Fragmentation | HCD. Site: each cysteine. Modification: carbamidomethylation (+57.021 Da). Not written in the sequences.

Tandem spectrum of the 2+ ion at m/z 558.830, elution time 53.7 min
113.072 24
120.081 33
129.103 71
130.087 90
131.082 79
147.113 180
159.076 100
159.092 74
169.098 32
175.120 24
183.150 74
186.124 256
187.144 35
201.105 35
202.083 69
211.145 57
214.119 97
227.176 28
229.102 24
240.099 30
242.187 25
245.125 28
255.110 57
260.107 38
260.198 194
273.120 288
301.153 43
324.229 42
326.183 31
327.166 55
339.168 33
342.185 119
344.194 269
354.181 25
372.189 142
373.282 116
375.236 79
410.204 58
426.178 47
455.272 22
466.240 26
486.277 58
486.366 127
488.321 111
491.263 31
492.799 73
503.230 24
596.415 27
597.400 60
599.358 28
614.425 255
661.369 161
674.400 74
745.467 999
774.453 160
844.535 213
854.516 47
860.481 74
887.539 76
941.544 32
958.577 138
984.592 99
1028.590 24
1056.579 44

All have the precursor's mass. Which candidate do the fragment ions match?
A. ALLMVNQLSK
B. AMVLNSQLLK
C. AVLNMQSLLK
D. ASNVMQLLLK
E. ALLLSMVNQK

Chosen: D (ASNVMQLLLK). Matched b and y fragment ions: 1 for A, 3 for B, 3 for C, 12 for D and 1 for E.

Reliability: highly likely, 90%
Fragment annotation: 129.103 = y1-H2O, 130.087 = y1-NH3, 131.082 = a2, 147.113 = y1, 159.076 = b2, 186.124 = internal NV-CO, 202.083 = internal SN, 214.119 = internal NV, 227.176 = internal LL, 242.187 = y2-H2O, 245.125 = a3, 255.110 = b3-H2O, 260.107 = internal MQ, 260.198 = y2, 273.120 = b3, 301.153 = internal SNV, 344.194 = a4, 354.181 = b4-H2O, 372.189 = b4, 373.282 = y3, 486.277 = internal MQLL, 486.366 = y4, 503.230 = b5, 597.400 = y5-NH3, 614.425 = y5, 745.467 = y6, 844.535 = y7, 941.544 = y8-NH3, 958.577 = y8, 1028.590 = y9-NH3